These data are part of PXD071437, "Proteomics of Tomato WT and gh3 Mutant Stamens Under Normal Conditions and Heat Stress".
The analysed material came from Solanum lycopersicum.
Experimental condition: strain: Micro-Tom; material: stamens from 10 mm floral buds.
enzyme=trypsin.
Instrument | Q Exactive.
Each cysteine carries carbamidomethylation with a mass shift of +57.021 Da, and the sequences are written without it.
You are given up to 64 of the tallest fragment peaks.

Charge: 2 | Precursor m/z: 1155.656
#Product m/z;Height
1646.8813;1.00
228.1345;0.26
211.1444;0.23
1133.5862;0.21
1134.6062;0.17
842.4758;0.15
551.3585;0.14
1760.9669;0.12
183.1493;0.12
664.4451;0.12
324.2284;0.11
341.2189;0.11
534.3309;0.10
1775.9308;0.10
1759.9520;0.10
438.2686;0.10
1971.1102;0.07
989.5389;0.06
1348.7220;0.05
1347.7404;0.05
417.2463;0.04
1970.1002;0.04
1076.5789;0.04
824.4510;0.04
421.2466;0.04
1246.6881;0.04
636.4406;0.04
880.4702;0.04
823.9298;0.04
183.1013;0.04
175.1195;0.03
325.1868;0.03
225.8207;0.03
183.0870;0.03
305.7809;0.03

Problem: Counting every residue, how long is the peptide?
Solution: Residues: 21.

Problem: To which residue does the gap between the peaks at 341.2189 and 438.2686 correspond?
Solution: A difference of 97.0497 is observed; it matches proline (P), residue mass 97.0528.

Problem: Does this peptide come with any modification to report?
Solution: No, none to report.

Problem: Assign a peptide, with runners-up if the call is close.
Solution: {"LNLPILPTTTIGSFPQTVELR": 0.99}

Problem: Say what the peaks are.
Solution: 175.1195 -> y1; 417.2463 -> y3; 842.4758 -> y7; 989.5389 -> y8; 1076.5789 -> y9; 1133.5862 -> y10; 1246.6881 -> y11; 1347.7404 -> y12; 1646.8813 -> y15; 823.9298 -> y15++; 1759.9520 -> y16; 880.4702 -> y16++; 1970.1002 -> y18; 228.1345 -> b2; 341.2189 -> b3; 438.2686 -> b4; 551.3585 -> b5; 664.4451 -> b6; 824.4510 -> y7-H2O; 421.2466 -> b4-NH3; 534.3309 -> b5-NH3; 183.1493 -> internal-LP-CO; 211.1444 -> internal-LP; 324.2284 -> internal-LPI; 325.1868 -> internal-NLP; 1760.9669 -> y16 13C; 1971.1102 -> y18 13C

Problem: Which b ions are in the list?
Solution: b2, b3, b4, b5 and b6.

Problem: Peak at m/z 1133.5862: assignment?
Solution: It is y10 at m/z 1133.5862: the last 10 residues (GSFPQTVELR), charge 1+.

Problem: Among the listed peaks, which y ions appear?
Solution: y1, y3, y7, y8, y9, y10, y11, y12, y15, y16 and y18.